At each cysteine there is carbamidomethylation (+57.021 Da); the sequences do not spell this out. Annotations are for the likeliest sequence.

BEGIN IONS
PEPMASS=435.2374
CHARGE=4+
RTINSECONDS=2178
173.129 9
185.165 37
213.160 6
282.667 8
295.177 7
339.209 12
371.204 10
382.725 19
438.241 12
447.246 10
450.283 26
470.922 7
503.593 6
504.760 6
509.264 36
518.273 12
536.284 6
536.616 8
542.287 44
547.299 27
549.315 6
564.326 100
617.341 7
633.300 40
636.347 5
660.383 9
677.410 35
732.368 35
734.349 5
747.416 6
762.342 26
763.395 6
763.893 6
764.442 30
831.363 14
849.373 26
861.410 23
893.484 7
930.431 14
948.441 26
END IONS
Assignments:
y3 450.283
y4 564.326
y4++ 282.667
y5 677.410
y5++ 339.209
y6 764.442
y6++ 382.725
y7 893.484
y7++ 447.246
y8++ 504.760
y11+++ 470.922
y12++ 763.395
y12+++ 509.264
y13+++ 542.287
b2 213.160
y4-NH3 547.299
y5-NH3 660.383
y6-NH3 747.416
y7-H2O++ 438.241
a2 185.165
internal VDR 371.204
internal DRVF 518.273
y12++ isotope 763.893
Top candidate: LVDRVFDESLNFRK
Reliability: 99%
Modified residues: none
Elemental formula: C78H124N22O23
Theoretical neutral mass: 1736.9210 Da
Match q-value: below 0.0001
Neutral mass: 1736.920 Da
Stretches of unproven order: R4-F6, F12-K14

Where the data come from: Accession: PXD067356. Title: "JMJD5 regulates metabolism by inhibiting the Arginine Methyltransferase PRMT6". Organisms in this study: Homo sapiens and Mus musculus. Sample conditions: genotype: JMJD5 catalytically dead mutant. Protease used: trypsin. Mass spectrometer: Orbitrap Fusion Lumos. Fragmentation method: HCD.